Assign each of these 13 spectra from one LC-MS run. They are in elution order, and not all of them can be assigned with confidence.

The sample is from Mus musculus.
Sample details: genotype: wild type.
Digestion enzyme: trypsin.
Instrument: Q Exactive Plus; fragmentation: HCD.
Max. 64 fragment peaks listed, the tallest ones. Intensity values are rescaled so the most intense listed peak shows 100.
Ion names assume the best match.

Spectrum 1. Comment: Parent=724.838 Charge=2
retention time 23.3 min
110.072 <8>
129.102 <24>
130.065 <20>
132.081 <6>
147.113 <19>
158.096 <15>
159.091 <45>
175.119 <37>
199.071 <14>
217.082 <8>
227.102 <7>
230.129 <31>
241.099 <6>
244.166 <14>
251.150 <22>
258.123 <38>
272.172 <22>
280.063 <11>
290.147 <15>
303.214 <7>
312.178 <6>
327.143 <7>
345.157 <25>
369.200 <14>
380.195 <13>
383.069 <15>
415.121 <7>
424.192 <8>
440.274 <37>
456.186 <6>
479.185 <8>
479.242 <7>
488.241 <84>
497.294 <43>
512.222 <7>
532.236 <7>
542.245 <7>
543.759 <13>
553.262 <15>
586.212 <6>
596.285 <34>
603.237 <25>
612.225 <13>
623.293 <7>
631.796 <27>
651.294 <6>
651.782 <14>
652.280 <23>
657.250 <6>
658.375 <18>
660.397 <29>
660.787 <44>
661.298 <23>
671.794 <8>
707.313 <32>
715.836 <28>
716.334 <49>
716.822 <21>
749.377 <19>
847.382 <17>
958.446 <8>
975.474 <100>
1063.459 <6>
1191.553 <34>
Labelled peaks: {"110.072": "imm. H", "129.102": "y1-H2O", "147.113": "y1", "159.091": "imm. W", "199.071": "internal-SE-H2O", "217.082": "internal-SE", "227.102": "internal-EP", "230.129": "a2", "258.123": "b2", "303.214": "y2", "327.143": "b3-H2O", "345.157": "b3", "456.186": "b4-H2O", "479.185": "internal-PEHD", "479.242": "y7-H2O^2+", "488.241": "y7^2+", "497.294": "y3", "543.759": "y8-H2O^2+", "596.285": "y9^2+", "623.293": "y10-NH3^2+", "631.796": "y10^2+", "651.782": "b10^2+", "715.836": "precursor-H2O^2+", "716.334": "precursor-NH3^2+", "749.377": "y5", "958.446": "y7-NH3", "975.474": "y7", "1191.553": "y9"}
Ranking:
1) WASEPEHDH(+57.02)RK (0.40)
2) WASEPEH(+57.02)DHRK (0.30)

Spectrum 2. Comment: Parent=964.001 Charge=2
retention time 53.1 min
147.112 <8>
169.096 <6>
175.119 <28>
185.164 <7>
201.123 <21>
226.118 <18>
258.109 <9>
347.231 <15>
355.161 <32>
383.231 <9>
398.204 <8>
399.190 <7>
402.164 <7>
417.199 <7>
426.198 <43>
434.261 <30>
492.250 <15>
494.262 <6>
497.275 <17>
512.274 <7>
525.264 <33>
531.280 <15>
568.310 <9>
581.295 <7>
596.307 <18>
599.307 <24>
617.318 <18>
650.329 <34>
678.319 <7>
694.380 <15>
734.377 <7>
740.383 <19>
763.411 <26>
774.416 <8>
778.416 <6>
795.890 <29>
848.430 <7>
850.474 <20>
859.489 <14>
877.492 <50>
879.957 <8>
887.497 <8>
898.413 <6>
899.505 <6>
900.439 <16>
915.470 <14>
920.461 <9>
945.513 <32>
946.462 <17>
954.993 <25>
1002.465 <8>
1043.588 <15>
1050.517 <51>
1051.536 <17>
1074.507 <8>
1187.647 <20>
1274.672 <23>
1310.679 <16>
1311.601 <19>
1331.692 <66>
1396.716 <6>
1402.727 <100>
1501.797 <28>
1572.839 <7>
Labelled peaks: {"147.112": "y1", "169.096": "b2", "201.123": "internal-LS", "226.118": "b3", "258.109": "internal-AGE", "355.161": "b4", "398.204": "a5", "417.199": "y4-NH3", "426.198": "b5", "497.275": "a6", "525.264": "b6", "531.280": "y5", "568.310": "a7", "596.307": "b7", "774.416": "y7", "778.416": "y17-NH3^2+", "879.957": "y19^2+", "887.497": "y8", "915.470": "y20^2+", "954.993": "precursor-H2O^2+", "1043.588": "y10", "1187.647": "y12", "1274.672": "y13", "1331.692": "y14", "1396.716": "b16", "1402.727": "y15", "1501.797": "y16", "1572.839": "y17"}
Ranking:
1) PAGEAVAGSGSGVLSRPASEK (0.99)

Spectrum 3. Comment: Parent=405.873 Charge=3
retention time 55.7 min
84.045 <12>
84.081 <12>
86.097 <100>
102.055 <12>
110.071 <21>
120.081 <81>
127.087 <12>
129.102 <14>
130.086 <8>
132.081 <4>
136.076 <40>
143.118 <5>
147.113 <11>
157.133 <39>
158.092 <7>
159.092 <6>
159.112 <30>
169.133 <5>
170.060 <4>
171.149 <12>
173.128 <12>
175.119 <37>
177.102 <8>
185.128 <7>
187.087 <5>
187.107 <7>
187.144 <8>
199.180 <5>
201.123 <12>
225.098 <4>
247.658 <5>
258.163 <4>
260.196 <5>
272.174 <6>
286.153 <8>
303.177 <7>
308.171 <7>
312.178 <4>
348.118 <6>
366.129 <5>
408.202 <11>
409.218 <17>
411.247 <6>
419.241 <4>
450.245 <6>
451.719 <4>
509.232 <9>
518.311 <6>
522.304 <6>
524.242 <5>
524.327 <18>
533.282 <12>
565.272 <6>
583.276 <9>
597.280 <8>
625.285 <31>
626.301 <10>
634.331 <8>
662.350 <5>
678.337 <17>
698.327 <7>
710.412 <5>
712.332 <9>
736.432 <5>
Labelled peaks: {"84.045": "imm. E-H2O", "86.097": "imm. L/I", "102.055": "imm. E", "110.071": "imm. H", "120.081": "imm. F", "143.118": "a1", "158.092": "y1-NH3", "175.119": "y1", "286.153": "y2-NH3", "303.177": "y2", "308.171": "b2", "409.218": "b3", "450.245": "y3", "522.304": "b4", "565.272": "y4"}
Ranking:
1) (+57.02)-IHTLEDFQR (0.40)
2) IH(+57.02)TLEDFQR (0.35)

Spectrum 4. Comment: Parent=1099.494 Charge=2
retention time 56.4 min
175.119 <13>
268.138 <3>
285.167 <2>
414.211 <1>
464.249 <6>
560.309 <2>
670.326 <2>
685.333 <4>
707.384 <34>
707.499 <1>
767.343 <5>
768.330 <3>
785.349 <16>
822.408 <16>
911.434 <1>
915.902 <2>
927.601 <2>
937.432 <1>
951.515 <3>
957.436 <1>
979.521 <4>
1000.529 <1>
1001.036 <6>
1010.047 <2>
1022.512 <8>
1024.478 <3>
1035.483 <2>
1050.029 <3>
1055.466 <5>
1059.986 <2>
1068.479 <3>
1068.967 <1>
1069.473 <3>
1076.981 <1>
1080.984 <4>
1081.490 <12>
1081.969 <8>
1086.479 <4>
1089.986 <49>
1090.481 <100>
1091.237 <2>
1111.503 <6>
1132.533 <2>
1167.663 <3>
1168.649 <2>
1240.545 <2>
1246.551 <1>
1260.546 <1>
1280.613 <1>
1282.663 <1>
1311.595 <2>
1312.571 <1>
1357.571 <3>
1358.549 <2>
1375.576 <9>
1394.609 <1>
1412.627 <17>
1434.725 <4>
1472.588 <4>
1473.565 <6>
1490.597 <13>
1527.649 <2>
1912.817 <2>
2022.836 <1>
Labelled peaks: {"175.119": "y1", "268.138": "b2-NH3", "285.167": "b2", "414.211": "b3", "560.309": "y5", "670.326": "b5", "707.384": "y6", "767.343": "b6-H2O", "768.330": "b6-NH3", "785.349": "b6", "822.408": "y7", "937.432": "y8", "957.436": "b8", "1024.478": "y9", "1068.479": "b9-H2O", "1069.473": "b9-H2O isotope", "1086.479": "b9", "1089.986": "precursor-H2O^2+", "1090.481": "precursor-NH3^2+", "1111.503": "y10", "1240.545": "y11", "1260.546": "b11", "1311.595": "y12", "1357.571": "b12-H2O", "1358.549": "b12-NH3", "1375.576": "b12", "1394.609": "y13-H2O", "1412.627": "y13", "1472.588": "b13-H2O", "1473.565": "b13-NH3", "1490.597": "b13", "1527.649": "y14", "1912.817": "y17"}
Ranking:
1) QREQQDTAESSDDFGSQLR as its M+1 isotope (0.99)

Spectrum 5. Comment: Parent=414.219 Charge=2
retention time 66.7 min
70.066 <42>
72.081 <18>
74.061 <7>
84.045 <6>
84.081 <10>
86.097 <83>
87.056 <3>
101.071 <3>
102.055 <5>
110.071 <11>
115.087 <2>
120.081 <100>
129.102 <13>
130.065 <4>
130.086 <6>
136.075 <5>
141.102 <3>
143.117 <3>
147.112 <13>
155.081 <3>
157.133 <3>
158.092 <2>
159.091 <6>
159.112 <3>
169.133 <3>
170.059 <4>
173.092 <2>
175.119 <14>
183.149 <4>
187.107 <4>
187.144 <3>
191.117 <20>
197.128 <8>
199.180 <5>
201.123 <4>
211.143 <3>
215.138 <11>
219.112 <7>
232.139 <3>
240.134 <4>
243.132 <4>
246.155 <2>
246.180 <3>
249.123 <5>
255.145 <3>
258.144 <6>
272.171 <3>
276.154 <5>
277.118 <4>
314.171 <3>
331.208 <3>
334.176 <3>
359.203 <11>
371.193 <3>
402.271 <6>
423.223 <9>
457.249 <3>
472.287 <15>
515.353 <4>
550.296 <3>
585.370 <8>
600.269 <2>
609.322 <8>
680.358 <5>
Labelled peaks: {"84.045": "imm. E-H2O", "84.081": "imm. K-NH3", "86.097": "imm. L/I", "102.055": "imm. E", "120.081": "imm. F", "129.102": "y1-H2O", "130.086": "y1-NH3", "136.075": "imm. Y", "147.112": "y1", "191.117": "a2", "215.138": "internal-IE-CO", "219.112": "b2", "243.132": "internal-IE", "258.144": "y2-H2O", "276.154": "y2", "334.176": "internal-GYI", "609.322": "y5", "680.358": "y6"}
Ranking:
1) FAGYIEK (0.55)
2) FASVFEK (0.05)

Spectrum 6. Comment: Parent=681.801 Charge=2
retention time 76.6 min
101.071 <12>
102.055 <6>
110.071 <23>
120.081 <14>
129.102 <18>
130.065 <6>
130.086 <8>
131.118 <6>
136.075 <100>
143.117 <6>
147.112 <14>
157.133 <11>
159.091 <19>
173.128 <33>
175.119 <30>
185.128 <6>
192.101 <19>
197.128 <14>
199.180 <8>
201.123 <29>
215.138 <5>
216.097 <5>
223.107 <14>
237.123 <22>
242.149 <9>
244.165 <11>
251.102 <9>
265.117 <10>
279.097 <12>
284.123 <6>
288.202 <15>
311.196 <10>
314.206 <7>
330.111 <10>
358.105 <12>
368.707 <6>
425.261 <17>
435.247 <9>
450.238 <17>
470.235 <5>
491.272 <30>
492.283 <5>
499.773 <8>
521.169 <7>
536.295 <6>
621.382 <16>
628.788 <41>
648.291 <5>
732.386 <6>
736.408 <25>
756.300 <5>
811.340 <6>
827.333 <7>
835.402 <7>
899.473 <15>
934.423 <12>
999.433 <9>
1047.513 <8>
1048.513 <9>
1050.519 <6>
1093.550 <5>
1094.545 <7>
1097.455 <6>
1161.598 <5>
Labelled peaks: {"102.055": "imm. E", "129.102": "y1-H2O", "130.086": "y1-NH3", "136.075": "imm. Y", "147.112": "y1", "159.091": "imm. W", "756.300": "y6", "827.333": "y7"}
Ranking:
1) WSYVAYN(+0.98)ESDK (0.40)

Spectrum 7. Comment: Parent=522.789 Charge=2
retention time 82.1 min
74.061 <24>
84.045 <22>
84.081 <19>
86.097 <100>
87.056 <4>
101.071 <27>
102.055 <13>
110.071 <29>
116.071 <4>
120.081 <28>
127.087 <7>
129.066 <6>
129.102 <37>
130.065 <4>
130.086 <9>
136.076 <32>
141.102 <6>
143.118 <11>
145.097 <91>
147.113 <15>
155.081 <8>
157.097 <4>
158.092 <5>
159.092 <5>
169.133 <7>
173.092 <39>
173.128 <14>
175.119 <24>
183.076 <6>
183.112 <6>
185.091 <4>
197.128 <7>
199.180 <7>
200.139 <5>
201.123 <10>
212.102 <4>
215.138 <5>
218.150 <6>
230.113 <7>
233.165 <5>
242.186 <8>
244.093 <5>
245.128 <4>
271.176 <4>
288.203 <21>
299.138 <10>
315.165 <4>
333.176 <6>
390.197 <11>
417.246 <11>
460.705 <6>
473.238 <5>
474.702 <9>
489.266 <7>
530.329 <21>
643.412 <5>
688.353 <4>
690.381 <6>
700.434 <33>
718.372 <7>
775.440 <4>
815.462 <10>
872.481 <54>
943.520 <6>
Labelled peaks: {"74.061": "a1", "84.045": "imm. E-H2O", "86.097": "imm. L/I", "101.071": "internal-AG-CO", "102.055": "imm. E", "129.066": "internal-AG", "145.097": "a2", "155.081": "b2-H2O", "158.092": "y1-NH3", "173.092": "b2", "175.119": "y1", "212.102": "b3-H2O", "230.113": "b3", "244.093": "internal-AGD", "271.176": "y2-NH3", "288.203": "y2", "417.246": "y3", "530.329": "y4", "643.412": "y5", "700.434": "y6", "815.462": "y7", "872.481": "y8", "943.520": "y9"}
Ranking:
1) TAGDGLIELR (0.99)
Peptide ends: one end was not made by the enzyme

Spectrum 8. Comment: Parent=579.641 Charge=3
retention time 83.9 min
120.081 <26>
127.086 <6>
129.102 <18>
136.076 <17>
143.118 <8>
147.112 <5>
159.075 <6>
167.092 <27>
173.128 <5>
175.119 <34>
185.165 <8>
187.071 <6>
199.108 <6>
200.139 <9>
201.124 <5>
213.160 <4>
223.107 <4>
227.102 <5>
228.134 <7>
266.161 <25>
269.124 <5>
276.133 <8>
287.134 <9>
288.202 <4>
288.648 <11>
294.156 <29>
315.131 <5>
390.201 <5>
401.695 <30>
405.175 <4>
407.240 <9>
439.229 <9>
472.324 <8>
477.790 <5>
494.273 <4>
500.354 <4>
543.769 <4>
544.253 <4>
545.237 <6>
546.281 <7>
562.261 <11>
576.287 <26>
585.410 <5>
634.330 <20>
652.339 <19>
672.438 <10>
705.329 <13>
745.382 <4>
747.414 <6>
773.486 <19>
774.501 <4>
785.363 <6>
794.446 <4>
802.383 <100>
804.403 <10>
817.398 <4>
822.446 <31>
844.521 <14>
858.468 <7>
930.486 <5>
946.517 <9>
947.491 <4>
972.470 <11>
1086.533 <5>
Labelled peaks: {"136.076": "imm. Y", "159.075": "internal-GT", "167.092": "a1", "173.128": "internal-LS-CO", "175.119": "y1", "185.165": "internal-VL-CO", "199.108": "internal-PE-CO", "201.124": "internal-LS", "213.160": "internal-VL", "227.102": "internal-PE", "266.161": "a2", "288.648": "y4^2+", "294.156": "b2", "401.695": "y6^2+", "407.240": "b3", "439.229": "y3", "494.273": "b4", "576.287": "y4", "634.330": "b6-H2O", "652.339": "b6", "705.329": "y5", "747.414": "b7-H2O", "785.363": "y6-NH3", "794.446": "a8", "802.383": "y6", "822.446": "b8"}
Ranking:
1) (+57.02)-HVLSGTLGIPEHTYR (0.40)
2) H(+57.02)VLSGTLGIPEHTYR (0.35)

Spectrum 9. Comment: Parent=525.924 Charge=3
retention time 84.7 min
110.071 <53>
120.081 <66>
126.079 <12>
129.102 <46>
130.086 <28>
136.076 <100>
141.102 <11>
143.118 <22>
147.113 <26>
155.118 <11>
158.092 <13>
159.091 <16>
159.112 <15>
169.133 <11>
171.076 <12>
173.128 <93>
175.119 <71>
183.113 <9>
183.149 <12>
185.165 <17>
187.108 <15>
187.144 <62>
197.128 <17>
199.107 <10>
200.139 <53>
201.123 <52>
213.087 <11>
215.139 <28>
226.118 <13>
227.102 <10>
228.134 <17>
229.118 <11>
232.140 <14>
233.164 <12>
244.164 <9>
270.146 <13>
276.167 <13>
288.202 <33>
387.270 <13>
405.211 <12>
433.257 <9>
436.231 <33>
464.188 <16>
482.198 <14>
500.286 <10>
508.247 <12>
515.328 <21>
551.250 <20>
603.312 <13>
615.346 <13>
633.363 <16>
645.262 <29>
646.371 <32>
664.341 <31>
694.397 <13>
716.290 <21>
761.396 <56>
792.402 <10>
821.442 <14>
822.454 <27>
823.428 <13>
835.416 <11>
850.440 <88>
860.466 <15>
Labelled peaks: {"110.071": "imm. H", "136.076": "imm. Y", "158.092": "y1-NH3", "175.119": "y1", "288.202": "y2", "387.270": "y3", "464.188": "b5-H2O", "482.198": "b5", "515.328": "y4", "645.262": "b6", "646.371": "y5", "761.396": "y6", "860.466": "y7"}
Ranking:
1) HADGTYAVDMQVLR (0.99)
Peptide ends: one end was not made by the enzyme

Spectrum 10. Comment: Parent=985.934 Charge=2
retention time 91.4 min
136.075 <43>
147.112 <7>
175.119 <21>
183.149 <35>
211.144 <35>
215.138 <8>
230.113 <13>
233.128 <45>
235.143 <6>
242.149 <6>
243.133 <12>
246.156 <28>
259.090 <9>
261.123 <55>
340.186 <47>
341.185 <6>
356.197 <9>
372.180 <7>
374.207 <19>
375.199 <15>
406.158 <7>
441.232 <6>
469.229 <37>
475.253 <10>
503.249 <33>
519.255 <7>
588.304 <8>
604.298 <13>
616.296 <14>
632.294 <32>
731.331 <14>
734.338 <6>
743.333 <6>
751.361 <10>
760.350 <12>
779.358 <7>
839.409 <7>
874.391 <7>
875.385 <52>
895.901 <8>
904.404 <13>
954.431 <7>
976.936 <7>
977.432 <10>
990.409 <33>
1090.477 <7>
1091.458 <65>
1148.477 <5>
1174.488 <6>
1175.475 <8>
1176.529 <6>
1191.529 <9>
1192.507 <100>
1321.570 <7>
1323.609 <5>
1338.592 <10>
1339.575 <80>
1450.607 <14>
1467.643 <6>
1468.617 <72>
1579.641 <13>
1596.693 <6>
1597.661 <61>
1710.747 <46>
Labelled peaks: {"136.075": "imm. Y", "175.119": "y1", "183.149": "internal-PL-CO", "211.144": "internal-PL", "215.138": "internal-LE-CO", "233.128": "a2", "243.133": "internal-LE", "246.156": "y2", "259.090": "internal-EE", "261.123": "b2", "340.186": "internal-PLE", "356.197": "b3-H2O", "374.207": "b3", "375.199": "y3", "406.158": "internal-EEF", "469.229": "internal-PLEE", "475.253": "a4", "503.249": "b4", "604.298": "a5", "616.296": "internal-PLEEF", "632.294": "b5", "743.333": "y6-NH3", "751.361": "a6", "760.350": "y6", "779.358": "b6", "875.385": "y7", "904.404": "y15^2+", "976.936": "precursor-H2O^2+", "977.432": "precursor-NH3^2+", "990.409": "y8", "1091.458": "y9", "1174.488": "y10-H2O", "1175.475": "y10-NH3", "1192.507": "y10", "1321.570": "b11-H2O", "1339.575": "b11", "1450.607": "b12-NH3", "1467.643": "b12", "1468.617": "y12", "1579.641": "b13-NH3", "1597.661": "y13", "1710.747": "y14"}
Ranking:
1) YPLEEFTTDN(+0.98)QQEEAR (0.90)
2) YPLEEFTTDNQ(+0.98)QEEAR (0.05)

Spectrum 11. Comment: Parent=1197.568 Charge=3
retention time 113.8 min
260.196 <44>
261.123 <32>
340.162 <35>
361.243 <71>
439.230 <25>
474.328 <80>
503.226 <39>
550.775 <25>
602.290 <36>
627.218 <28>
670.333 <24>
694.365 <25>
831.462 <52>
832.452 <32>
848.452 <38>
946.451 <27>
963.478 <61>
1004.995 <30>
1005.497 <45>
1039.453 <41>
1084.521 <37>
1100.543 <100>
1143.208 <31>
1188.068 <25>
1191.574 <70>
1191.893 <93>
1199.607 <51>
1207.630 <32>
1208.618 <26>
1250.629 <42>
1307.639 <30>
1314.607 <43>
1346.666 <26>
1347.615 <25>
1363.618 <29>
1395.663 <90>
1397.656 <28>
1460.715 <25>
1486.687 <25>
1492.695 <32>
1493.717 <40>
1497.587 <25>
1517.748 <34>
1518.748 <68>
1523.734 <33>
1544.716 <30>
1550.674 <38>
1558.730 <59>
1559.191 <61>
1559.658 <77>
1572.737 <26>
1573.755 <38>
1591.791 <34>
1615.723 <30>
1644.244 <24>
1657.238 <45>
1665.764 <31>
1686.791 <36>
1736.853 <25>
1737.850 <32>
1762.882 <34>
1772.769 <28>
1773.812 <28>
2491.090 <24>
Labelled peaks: {"260.196": "y2", "261.123": "b2", "340.162": "internal-PNQ", "361.243": "y3", "439.230": "internal-PNQV", "474.328": "y4", "503.226": "b4", "550.775": "y9^2+", "602.290": "b5", "848.452": "y7", "946.451": "y8-NH3", "963.478": "y8", "1084.521": "b8", "1100.543": "y9", "1199.607": "y10", "1346.666": "y11", "1395.663": "b11", "1460.715": "y12", "1523.734": "b12", "1657.238": "b27-NH3^2+", "1665.764": "b27^2+", "1686.791": "b13", "1773.812": "b14"}
Ranking:
1) YPNQVYYRPVDQYSNQNNFVHDC(+57.02)VN(+0.98)ITIK as its M+1 isotope (0.90)

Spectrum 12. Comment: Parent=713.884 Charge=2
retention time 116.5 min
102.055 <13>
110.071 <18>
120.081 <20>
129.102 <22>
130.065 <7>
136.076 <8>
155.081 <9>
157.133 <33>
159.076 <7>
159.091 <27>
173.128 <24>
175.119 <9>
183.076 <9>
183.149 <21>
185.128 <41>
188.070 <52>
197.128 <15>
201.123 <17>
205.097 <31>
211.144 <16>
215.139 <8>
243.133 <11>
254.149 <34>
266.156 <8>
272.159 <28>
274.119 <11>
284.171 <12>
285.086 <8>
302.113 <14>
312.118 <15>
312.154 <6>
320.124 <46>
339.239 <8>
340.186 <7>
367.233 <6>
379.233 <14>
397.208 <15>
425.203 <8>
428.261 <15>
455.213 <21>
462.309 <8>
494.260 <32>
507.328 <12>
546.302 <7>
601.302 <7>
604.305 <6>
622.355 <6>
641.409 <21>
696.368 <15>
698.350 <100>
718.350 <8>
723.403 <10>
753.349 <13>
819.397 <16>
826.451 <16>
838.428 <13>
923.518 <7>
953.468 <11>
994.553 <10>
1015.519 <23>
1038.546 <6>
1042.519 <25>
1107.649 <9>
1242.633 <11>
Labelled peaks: {"102.055": "imm. E", "157.133": "a2", "159.076": "internal-AS", "159.091": "imm. W", "173.128": "internal-SL-CO", "185.128": "b2", "201.123": "internal-SL", "205.097": "y1", "254.149": "b3-H2O", "272.159": "b3", "302.113": "y2-H2O", "320.124": "y2", "367.233": "b4-H2O", "379.233": "internal-PPAI", "397.208": "internal-PAID", "494.260": "internal-PPAID", "601.302": "y5", "698.350": "y6", "923.518": "b9", "994.553": "b10", "1042.519": "y9", "1107.649": "b11", "1242.633": "y11"}
Ranking:
1) LASLSEKPPAIDW (0.99)
Peptide ends: one end was not made by the enzyme

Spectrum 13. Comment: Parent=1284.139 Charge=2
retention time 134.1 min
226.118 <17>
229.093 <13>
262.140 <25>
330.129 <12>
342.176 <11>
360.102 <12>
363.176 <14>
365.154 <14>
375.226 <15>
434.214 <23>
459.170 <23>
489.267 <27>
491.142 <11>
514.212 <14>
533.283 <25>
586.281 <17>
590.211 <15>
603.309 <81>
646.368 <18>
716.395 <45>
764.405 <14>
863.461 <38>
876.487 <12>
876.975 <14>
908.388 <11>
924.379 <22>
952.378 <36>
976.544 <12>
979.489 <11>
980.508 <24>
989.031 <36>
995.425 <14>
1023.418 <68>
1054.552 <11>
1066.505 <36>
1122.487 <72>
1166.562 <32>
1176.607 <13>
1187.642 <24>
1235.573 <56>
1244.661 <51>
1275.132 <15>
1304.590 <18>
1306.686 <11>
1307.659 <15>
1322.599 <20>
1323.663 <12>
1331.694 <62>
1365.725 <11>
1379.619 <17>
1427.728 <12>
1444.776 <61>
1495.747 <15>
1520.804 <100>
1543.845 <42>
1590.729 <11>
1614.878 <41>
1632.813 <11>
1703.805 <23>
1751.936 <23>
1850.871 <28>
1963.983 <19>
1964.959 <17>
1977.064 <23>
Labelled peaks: {"226.118": "internal-PQ", "229.093": "internal-NN", "262.140": "y2", "330.129": "b3", "342.176": "internal-INN", "360.102": "internal-DDE", "363.176": "internal-PQH", "375.226": "y3", "434.214": "internal-PQHA", "459.170": "b4", "489.267": "y4", "491.142": "internal-DDEM", "533.283": "internal-PQHAV", "586.281": "y5-NH3", "590.211": "b5", "603.309": "y5", "646.368": "internal-PQHAVL", "716.395": "y6", "863.461": "y7", "952.378": "b8", "976.544": "y8", "980.508": "y18-NH3^2+", "989.031": "y18^2+", "995.425": "a9", "1023.418": "b9", "1054.552": "y19^2+", "1122.487": "b10", "1187.642": "y10", "1235.573": "b11", "1244.661": "y11", "1275.132": "precursor-NH3^2+", "1304.590": "b12-H2O", "1322.599": "b12", "1331.694": "y12", "1379.619": "b13", "1444.776": "y13", "1543.845": "y14", "1590.729": "b15", "1614.878": "y15", "1703.805": "b16", "1751.936": "y16", "1850.871": "b17", "1977.064": "y18"}
Ranking:
1) VDDEMPQHAVLSGPNLFINNLN(+0.98)K as its M+1 isotope (0.90)